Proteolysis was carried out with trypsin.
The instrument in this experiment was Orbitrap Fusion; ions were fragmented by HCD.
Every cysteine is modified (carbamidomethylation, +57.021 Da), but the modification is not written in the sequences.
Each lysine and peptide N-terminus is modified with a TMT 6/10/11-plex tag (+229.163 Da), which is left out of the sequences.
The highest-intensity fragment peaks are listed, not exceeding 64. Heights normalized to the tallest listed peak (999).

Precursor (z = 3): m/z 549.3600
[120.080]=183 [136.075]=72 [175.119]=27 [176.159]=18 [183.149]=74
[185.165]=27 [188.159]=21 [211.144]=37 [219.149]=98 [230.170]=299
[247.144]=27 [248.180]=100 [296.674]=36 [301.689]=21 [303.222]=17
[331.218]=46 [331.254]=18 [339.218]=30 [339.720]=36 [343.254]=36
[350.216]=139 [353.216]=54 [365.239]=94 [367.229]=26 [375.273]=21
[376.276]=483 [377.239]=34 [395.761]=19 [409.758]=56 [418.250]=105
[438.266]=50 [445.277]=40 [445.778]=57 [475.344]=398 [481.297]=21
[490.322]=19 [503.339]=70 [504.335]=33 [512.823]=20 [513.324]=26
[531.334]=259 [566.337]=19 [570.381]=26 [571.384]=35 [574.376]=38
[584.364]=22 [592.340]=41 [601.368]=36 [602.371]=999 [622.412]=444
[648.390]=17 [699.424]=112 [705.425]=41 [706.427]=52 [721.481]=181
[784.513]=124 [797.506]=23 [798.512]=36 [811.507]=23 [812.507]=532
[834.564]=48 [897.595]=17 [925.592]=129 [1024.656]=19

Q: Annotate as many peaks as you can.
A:
m/z 602.371: b4
m/z 812.507: b6
m/z 376.276: y1
m/z 622.412: y3
m/z 475.344: y2
m/z 230.170: cleaved tag
m/z 531.334: b3
m/z 120.080: F immonium
m/z 721.481: y4
m/z 925.592: b7
m/z 784.513: a6
m/z 699.424: b5
m/z 418.250: b2
m/z 219.149: internal VF-CO
m/z 183.149: internal PI-CO
m/z 503.339: a3
m/z 834.564: y5
m/z 331.218: b1
m/z 574.376: a4
m/z 211.144: internal PI
m/z 247.144: internal VF
m/z 513.324: b3-H2O
m/z 584.364: b4-H2O
m/z 1024.656: b8
m/z 303.222: a1
m/z 897.595: a7

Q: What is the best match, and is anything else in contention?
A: TSLAPIIVFVK
Probability: 0.99
Other possibilities: n/a

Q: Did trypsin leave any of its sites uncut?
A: It has none.

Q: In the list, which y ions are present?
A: y1, y2, y3, y4 and y5.